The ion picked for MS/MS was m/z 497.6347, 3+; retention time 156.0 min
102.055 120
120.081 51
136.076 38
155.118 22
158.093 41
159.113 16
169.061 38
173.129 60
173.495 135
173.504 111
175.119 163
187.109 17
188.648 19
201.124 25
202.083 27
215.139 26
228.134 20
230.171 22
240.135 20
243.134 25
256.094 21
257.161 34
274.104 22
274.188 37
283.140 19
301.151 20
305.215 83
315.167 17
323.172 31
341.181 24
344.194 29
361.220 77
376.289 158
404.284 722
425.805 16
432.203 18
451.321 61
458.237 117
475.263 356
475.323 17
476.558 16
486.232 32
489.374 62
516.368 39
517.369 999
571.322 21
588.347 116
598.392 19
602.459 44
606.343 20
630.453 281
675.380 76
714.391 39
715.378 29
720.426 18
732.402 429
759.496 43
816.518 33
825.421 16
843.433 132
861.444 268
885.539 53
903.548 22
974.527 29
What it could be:
1) [+304.2071]-VLIEGSINSVR - high
Mods: a TMTpro tag on the N-terminus
Elemental formula: C59[13C]7H116N16[15N]2O20
Error: +2.3 ppm
Matched intensity: 86%
Bonds covered: 10 of 10
Source protein: Actin-related protein 2/3 complex subunit 4 (Arpc4, P59999)
Protein positions: 61-71
Organism: Mus musculus
Precursor neutral mass: 1489.882 Da
Residues the ladder does not order: none
Annotated peaks: y1 (175.119), y2 (274.188), y3 (361.220), y4 (475.263), y5 (588.347), y6 (675.380), y7 (732.402), y8 (861.444), y9 (974.527), b1 (404.284), b2 (517.369), b3 (630.453), b4 (759.496), b5 (816.518), b6 (903.548), y1-NH3 (158.093), y2-NH3 (257.161), y3-NH3 (344.194), y4-NH3 (458.237), y5-NH3 (571.322), y7-H2O (714.391), y7-NH3 (715.378), y8-H2O (843.433), b6-H2O (885.539), a1 (376.289), a2 (489.374), a3 (602.459), SV-CO internal (159.113), SI-CO internal (173.129), SV internal (187.109), SI internal (201.124), NS internal (202.083), IE-CO internal (215.139), IN internal (228.134), IE internal (243.134), EGS-H2O internal (256.094), EGS internal (274.104), NSV-H2O internal (283.140), NSV internal (301.151), SIN internal (315.167), imm E (102.055), intact tag (305.215)

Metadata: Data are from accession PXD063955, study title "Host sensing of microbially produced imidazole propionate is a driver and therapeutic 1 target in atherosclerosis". Derived from Mus musculus. Peptides were generated by digestion with trypsin. Instrument used: Orbitrap Fusion. Fragmentation used: HCD.